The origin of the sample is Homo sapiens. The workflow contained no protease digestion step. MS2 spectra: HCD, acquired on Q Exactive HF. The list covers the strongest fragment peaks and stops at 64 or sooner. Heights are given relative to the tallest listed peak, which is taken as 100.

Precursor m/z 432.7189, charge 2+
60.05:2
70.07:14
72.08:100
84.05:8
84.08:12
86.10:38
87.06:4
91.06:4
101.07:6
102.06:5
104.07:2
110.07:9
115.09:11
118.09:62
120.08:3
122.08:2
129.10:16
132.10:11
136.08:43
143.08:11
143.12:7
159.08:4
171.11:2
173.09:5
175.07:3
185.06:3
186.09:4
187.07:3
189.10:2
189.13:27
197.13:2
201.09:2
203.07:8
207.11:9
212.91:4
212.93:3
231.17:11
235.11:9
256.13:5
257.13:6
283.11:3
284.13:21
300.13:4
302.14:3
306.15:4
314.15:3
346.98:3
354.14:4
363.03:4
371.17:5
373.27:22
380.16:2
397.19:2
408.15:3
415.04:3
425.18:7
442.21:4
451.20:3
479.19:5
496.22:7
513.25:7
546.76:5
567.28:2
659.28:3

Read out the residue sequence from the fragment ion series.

Converting the precursor at m/z 432.7189 (2+) to neutral mass gives 863.423 Da.

b ions in order from the N-terminus, measured from a proton (1.007):
b2 143.08: +142.07 = a mass that would fit A + A
b3 257.13: +114.05 = N
b4 314.15: +57.02 = G
b5 442.21: +128.06 = Q
b6 513.25: +71.04 = A
What is left from the last b ion to MH+ less water: 333.17 = residues not identified by this step

Together the steps give (142.07 Da)NGQA(333.17 Da), with each open stretch written as its mass.

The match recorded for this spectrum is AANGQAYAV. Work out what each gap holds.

AA accounts for the 142.07 gap (calc. 142.074).
YAV accounts for the 333.17 gap (calc. 333.169).
The peptide's calculated mass is 863.414 Da.

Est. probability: 99%
Assigned peaks:
- 72.08: imm V
- 84.05: imm Q-17
- 87.06: imm N
- 101.07: imm Q
- 115.09: a2
- 118.09: y1
- 136.08: imm Y
- 143.08: b2
- 171.11: y2-18
- 186.09: int. AN
- 189.13: y2
- 207.11: int. AY-28
- 235.11: int. AY
- 257.13: b3
- 300.13: int. NGQ
- 306.15: int. AYA
- 314.15: b4
- 371.17: int. ANGQ
- 425.18: b5-17
- 442.21: b5
- 496.22: b6-17
- 513.25: b6
- 659.28: b7-17